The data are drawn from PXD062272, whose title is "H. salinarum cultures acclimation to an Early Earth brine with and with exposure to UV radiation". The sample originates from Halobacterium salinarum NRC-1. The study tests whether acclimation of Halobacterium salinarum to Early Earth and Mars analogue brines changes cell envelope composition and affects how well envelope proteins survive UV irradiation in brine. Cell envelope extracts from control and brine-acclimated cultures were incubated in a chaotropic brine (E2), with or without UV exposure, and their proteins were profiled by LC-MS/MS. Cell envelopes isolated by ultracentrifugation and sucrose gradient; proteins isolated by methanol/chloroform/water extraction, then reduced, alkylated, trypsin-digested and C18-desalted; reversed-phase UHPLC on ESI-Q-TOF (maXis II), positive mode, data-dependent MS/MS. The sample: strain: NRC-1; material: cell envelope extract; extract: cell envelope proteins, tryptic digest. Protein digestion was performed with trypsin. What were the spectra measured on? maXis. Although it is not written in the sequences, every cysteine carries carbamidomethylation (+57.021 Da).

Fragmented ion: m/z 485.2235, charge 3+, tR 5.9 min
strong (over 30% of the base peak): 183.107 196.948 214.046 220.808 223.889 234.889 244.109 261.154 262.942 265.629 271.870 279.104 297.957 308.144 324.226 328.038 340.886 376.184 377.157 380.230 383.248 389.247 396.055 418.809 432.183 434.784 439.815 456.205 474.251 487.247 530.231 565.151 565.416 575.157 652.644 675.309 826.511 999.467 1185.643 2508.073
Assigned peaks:
- y2, 261.154
- y3, 376.184
- y5 2+, 265.629
- y4-NH3, 456.205
- y6-H2O, 675.309
- b5-H2O 2+, 308.144
Top candidate: KVM[Oxidation]EEAGYGPDNK
Assignment confidence: 90%
Chemical formula: C61H96N16O23S; Calculated mass: 1452.6555 Da; Precursor error: -4.7 ppm; Backbone bonds with an ion: 3 of 12; Observed mass: 1452.649 Da; Order taken from the database: K1-Y8, G9-P10, N12-K13